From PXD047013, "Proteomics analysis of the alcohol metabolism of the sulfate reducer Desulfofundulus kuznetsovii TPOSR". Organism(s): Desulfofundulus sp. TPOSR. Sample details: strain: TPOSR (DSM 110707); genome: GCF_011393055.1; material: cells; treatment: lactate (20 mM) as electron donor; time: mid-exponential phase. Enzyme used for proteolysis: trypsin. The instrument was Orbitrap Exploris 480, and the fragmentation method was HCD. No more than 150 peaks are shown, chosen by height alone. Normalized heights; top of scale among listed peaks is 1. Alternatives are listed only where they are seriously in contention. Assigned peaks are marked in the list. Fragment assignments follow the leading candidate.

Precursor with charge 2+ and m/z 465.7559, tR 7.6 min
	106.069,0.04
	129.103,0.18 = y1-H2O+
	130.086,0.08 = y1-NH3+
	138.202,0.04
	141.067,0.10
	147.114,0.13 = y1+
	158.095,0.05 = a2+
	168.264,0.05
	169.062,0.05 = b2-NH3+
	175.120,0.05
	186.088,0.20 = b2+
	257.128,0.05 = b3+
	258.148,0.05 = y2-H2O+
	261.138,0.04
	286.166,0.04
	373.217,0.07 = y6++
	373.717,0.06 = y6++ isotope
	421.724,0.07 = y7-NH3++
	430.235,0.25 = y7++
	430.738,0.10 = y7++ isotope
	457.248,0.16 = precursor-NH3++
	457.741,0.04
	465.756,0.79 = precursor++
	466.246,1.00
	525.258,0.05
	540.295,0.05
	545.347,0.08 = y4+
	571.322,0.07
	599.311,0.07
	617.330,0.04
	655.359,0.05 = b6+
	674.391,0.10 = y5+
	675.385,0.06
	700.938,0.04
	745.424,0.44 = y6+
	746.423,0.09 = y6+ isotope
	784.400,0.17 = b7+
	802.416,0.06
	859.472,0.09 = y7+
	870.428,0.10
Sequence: ANAERIEK, probability 99%
Modified residues: none; Molecular formula: C38H67N13O14; Error: +4.5 ppm; Matched intensity: 63%; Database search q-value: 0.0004; Residues the ladder does not order: R5-I6